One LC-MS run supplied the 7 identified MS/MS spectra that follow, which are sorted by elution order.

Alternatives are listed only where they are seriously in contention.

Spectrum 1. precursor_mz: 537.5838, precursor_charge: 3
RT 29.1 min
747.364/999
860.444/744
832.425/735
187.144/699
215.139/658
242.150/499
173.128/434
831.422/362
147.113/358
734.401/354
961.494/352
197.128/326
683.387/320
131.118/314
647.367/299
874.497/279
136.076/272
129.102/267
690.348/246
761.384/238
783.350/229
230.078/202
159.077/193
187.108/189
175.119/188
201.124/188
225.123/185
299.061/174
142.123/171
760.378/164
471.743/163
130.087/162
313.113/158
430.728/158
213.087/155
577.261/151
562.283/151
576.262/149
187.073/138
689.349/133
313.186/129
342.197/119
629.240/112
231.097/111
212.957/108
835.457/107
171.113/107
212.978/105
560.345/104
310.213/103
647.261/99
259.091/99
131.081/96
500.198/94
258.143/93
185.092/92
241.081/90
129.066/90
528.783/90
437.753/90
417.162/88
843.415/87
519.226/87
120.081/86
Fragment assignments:
mz,ion
147.113,y1
560.345,y5
647.367,y6
734.401,y7
835.457,y8
159.077,b2
417.162,b4
647.261,b6
129.102,y1-H2O
130.087,y1-NH3
500.198,b5-H2O
629.240,b6-H2O
131.081,a2
Candidate: TGEETEETSSSNLVK
Assignment confidence: 0.90
PTMs: none
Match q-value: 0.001
Taxon: Bos taurus
Probably co-isolated: ITIGQANTEK [z=2] - b2 215.139, y5 562.283, y6 690.348, y7 747.364, y8 860.444, y9 961.494

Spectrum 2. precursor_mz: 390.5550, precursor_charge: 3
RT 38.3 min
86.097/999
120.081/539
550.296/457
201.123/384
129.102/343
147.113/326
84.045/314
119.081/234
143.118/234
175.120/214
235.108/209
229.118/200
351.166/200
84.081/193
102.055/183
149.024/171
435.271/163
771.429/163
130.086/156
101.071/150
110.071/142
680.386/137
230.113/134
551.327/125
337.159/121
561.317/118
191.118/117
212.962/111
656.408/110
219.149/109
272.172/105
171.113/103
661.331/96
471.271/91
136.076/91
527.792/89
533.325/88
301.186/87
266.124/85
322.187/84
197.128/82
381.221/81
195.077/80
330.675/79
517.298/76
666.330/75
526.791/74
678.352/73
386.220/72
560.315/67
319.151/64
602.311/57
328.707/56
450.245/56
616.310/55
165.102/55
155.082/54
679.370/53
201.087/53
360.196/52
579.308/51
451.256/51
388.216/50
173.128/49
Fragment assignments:
mz,ion
147.113,y1
301.186,y3
656.408,y7
328.707,y7²⁺
771.429,y8
386.220,y8²⁺
471.271,y10²⁺
229.118,b2
129.102,y1-H2O
130.086,y1-NH3
526.791,y11-H2O²⁺
201.123,a2
84.045,immonium E-H2O
84.081,immonium K-NH3
86.097,immonium L/I
102.055,immonium E
Candidate: VEGLDGGLKGPK
Assignment confidence: 0.90
PTMs: none
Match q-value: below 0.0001
Taxon: Bos taurus

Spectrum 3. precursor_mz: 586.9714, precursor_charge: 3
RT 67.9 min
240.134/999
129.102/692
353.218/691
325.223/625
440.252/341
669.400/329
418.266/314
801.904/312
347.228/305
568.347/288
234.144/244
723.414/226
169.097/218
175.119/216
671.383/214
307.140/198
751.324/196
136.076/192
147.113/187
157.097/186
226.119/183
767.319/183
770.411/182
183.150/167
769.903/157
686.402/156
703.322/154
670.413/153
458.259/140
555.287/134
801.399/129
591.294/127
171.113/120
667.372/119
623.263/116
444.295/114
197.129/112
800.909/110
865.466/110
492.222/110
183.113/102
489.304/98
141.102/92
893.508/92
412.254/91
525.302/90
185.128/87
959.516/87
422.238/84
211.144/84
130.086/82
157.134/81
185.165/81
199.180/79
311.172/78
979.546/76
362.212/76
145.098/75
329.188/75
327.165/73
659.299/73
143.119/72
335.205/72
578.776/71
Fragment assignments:
mz,ion
175.119,y1
492.222,y4
767.319,y7
801.904,y15²⁺
157.097,b2
440.252,b9²⁺
525.302,b11²⁺
703.322,y7-CH4SO
769.903,y15-CH4SO²⁺
129.102,a2
770.411,y15-CH4SO²⁺ M+1
Candidate: GVPTRPATVLGAM[Oxidation]EMGR
Assignment confidence: 0.85
PTMs: oxidation on M13
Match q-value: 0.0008

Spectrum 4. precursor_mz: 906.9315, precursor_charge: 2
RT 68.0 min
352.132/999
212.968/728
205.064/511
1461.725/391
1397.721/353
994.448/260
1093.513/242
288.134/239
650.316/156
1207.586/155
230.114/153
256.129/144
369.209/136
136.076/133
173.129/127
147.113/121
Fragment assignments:
mz,ion
147.113,y1
650.316,y5
994.448,y9
1093.513,y10
1461.725,y14
205.064,b2
352.132,b3
1397.721,y14-CH4SO
288.134,b3-CH4SO
230.114,SAA internal
256.129,PAS internal
Candidate: M[Oxidation]GFPASIVDSAAENM[Oxidation]IK
Assignment confidence: 0.90
PTMs: oxidation on M1 and oxidation on M15
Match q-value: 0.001
Taxon: Bos taurus

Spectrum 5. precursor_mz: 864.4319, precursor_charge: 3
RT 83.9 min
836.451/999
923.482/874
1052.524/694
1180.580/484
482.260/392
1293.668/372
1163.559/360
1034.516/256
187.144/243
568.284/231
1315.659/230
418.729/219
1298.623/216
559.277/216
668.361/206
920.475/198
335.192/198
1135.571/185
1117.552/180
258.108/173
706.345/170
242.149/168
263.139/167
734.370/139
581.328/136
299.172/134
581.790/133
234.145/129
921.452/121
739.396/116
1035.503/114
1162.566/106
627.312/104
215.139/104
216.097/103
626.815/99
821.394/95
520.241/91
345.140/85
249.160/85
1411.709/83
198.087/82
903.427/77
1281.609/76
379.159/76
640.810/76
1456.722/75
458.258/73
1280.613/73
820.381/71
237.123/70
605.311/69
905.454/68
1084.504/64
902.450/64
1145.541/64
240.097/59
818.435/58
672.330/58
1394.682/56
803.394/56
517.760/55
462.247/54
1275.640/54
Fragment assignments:
mz,ion
234.145,y2
335.192,y3
482.260,y4
581.328,y5
668.361,y6
739.396,y7
836.451,y8
418.729,y8²⁺
923.482,y9
462.247,y9²⁺
1052.524,y10
1180.580,y11
1293.668,y12
1456.722,y13
215.139,b2
458.258,b4
734.370,b6
920.475,b8
1034.516,b9
517.760,b9²⁺
1135.571,b10
568.284,b10²⁺
1298.623,b11
1411.709,b12
818.435,y8-H2O
1035.503,y10-NH3
1162.566,y11-H2O
1163.559,y11-NH3
581.790,y11-H2O²⁺
803.394,b7-H2O
1117.552,b10-H2O
559.277,b10-H2O²⁺
1280.613,b11-H2O
1281.609,b11-NH3
640.810,b11-H2O²⁺
1394.682,b12-NH3
187.144,a2
198.087,NT-H2O internal
216.097,NT internal
240.097,QE-H2O internal
242.149,LQ internal
258.108,QE internal
345.140,QES internal
379.159,NTY internal
520.241,KDFE internal
Candidate: TIKDFESVNTYLQESPASVFTSK
Assignment confidence: 0.99
PTMs: none
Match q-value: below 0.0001
Taxon: Bos taurus

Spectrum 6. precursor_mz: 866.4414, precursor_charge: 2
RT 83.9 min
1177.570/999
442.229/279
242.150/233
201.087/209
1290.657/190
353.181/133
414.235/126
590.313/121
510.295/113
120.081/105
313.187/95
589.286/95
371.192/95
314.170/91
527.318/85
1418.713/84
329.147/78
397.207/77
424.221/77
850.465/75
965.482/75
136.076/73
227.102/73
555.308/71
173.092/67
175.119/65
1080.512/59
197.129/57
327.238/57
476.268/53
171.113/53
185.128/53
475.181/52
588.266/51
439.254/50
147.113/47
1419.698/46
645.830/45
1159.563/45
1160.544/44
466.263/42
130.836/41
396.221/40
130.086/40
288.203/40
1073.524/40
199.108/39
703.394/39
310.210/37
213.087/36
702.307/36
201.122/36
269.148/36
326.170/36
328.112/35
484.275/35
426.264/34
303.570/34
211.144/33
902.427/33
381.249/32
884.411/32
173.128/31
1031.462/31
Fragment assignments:
mz,ion
147.113,y1
476.268,y4
590.313,y5
703.394,y6
850.465,y7
965.482,y8
1080.512,y9
1177.570,y10
589.286,y10²⁺
1290.657,y11
645.830,y11²⁺
1418.713,y13
201.087,b2
314.170,b3
371.192,b4
442.229,b5
555.308,b6
130.086,y1-NH3
1159.563,y10-H2O
1160.544,y10-NH3
353.181,b4-H2O
424.221,b5-H2O
173.092,a2
414.235,a5
527.318,a6
171.113,LG internal
173.128,SL-CO internal
185.128,AL internal
201.122,SL internal
211.144,LP internal
213.087,PD internal
242.150,LGA internal
326.170,LPD internal
328.112,PDD internal
397.207,ALPD internal
475.181,PDDF internal
588.266,PDDFI internal
702.307,PDDFIN internal
120.081,immonium F
Candidate: AELGALPDDFINSLEK
Assignment confidence: 0.99
PTMs: none
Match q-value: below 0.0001
Taxon: Bos taurus

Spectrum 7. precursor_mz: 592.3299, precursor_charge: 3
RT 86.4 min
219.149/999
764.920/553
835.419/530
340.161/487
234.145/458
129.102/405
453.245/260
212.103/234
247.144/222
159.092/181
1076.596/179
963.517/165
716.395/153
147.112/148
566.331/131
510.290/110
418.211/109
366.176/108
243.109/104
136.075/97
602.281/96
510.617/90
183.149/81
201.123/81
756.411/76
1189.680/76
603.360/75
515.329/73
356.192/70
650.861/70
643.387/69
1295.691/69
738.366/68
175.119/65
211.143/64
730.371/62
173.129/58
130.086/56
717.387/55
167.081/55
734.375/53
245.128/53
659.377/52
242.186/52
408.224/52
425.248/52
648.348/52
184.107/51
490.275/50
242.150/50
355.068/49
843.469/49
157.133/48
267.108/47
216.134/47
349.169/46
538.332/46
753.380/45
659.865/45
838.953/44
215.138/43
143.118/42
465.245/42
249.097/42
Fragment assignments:
mz,ion
147.112,y1
234.145,y2
349.169,y3
738.366,y6
835.419,y7
418.211,y7²⁺
963.517,y8
1076.596,y9
1189.680,y10
659.377,y11²⁺
716.395,y12²⁺
764.920,y13²⁺
247.144,b2
129.102,y1-H2O
130.086,y1-NH3
216.134,y2-H2O
650.861,y11-NH3²⁺
756.411,y13-NH3²⁺
219.149,a2
184.107,PN-CO internal
212.103,PN internal
242.150,QI internal
242.186,LK internal
243.109,NQ internal
245.128,FP internal
340.161,PNQ internal
356.192,NQI internal
453.245,PNQI internal
566.331,PNQIL internal
602.281,PFLED internal
Candidate: VFPNQILKPFLEDSK
Assignment confidence: 0.99
PTMs: none
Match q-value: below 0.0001
Taxon: Bos taurus
Probably co-isolated: EHVVPIAVSHNDQIWQIQVR [z=4] - y1 175.119, b2 267.108, b3 366.176, b4 465.245, y4 515.329, y5 643.387

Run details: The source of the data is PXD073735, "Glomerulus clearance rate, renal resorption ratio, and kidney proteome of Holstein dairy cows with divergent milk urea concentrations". The sample was obtained from Bos taurus. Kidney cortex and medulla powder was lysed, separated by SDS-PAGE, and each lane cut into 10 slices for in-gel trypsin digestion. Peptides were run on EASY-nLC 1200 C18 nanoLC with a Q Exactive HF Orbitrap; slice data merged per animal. The sample: strain: German Holstein; material: kidney cortex and medulla; medium: total mixed ration, 15% crude protein. The digesting enzyme was trypsin. Recorded on Q Exactive HF.